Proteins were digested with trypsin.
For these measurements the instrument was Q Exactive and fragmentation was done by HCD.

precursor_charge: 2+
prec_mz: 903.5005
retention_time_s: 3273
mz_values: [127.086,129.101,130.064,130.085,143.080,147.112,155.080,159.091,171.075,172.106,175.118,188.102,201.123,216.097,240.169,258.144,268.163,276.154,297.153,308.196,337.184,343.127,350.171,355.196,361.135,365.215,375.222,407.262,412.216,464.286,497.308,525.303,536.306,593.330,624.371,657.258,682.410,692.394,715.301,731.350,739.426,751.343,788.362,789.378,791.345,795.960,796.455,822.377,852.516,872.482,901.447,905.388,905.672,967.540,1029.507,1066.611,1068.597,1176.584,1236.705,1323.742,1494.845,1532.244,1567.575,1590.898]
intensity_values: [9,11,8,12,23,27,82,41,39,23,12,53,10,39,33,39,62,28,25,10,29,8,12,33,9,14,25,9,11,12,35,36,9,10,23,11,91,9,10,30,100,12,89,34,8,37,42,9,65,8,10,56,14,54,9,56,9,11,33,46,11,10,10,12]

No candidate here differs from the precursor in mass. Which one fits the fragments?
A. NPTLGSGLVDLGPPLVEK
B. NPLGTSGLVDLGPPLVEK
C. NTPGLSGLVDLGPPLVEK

C, sequence NTPGLSGLVDLGPPLVEK. Matched b and y ions by option: 10 for A, 10 for B and 13 for C.

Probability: 0.99
Fragment assignments:
y(1)	147.112
y(2)	276.154
y(3)	375.222
y(6)	682.410
y(7)	739.426
y(8)	852.516
y(9)	967.540
y(10)	1066.611
y(12)	1236.705
y(13)	1323.742
y(16)	1590.898
y(16)^2	795.960
b(2)	216.097
y(1)-H2O	129.101
y(1)-NH3	130.085
y(2)-H2O	258.144
a(2)	188.102
internal PG-CO	127.086
internal PG	155.080
internal LS	201.123
internal PGL	268.163
internal PPL	308.196
internal PGLS	355.196
internal LGPP	365.215
internal PPLV	407.262
internal PGLSG	412.216
internal PGLSGL	525.303
internal PPLVE	536.306
y(16)^2 M+1	796.455